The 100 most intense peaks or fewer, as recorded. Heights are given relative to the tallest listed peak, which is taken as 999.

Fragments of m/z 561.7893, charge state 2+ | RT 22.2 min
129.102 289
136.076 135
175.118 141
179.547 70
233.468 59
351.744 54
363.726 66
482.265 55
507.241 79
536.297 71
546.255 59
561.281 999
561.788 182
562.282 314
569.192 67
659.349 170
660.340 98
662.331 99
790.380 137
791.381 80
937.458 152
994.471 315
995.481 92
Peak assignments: 175.118 y1, 546.255 y4, 561.788 prec^2, 659.349 y5, 790.380 y6, 791.381 y6 isotope, 937.458 y7, 994.471 y8, 995.481 y8 isotope
Proposed sequence: KGFMLEQNR
P(correct): 99%
Precursor mass error: -1.0 ppm
Measured neutral mass: 1121.564 Da
Residues the ladder does not order: E6-N8

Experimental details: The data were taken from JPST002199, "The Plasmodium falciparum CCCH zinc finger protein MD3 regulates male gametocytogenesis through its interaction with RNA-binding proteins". The sample: organism: Plasmodium falciparum. The digest was prepared with trypsin. The experiment used HCD for fragmentation.